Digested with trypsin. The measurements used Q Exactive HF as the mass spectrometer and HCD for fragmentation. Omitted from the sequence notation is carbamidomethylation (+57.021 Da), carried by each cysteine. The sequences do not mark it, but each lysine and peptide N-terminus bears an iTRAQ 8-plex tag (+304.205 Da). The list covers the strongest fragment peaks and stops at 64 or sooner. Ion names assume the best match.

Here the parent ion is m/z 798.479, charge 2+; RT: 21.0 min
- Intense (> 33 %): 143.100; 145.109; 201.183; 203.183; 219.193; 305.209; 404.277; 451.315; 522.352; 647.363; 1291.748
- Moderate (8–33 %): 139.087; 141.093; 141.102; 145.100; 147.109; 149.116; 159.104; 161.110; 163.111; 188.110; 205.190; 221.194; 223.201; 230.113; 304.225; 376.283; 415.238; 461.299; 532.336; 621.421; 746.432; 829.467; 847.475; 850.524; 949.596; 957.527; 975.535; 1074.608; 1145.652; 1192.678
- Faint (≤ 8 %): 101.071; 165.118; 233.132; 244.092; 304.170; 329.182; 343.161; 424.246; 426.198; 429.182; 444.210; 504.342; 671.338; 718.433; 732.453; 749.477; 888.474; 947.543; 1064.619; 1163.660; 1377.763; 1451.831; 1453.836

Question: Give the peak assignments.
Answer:
* 451.315 = y1 +K
* 522.352 = y2 +A
* 621.421 = y3 +V
* 749.477 = y4 +Q
* 850.524 = y5 +T
* 949.596 = y6 +V
* 1064.619 = y7 +D
* 1192.678 = y9 +GA
* 404.277 = b1 +V
* 461.299 = b2 +G
* 532.336 = b3 +A
* 647.363 = b4 +D
* 746.432 = b5 +V
* 847.475 = b6 +T
* 975.535 = b7 +Q
* 1074.608 = b8 +V
* 732.453 = y4-NH3
* 829.467 = b6-H2O
* 957.527 = b7-H2O
* 376.283 = a1
* 504.342 = a3
* 718.433 = a5
* 947.543 = a7
* 230.113 = internal TQ
* 244.092 = internal GAD
* 329.182 = internal VTQ
* 343.161 = internal GADV
* 101.071 = immonium Q
* 305.209 = tag ion

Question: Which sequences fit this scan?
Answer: VGADVTQVAK
Match probability: 0.99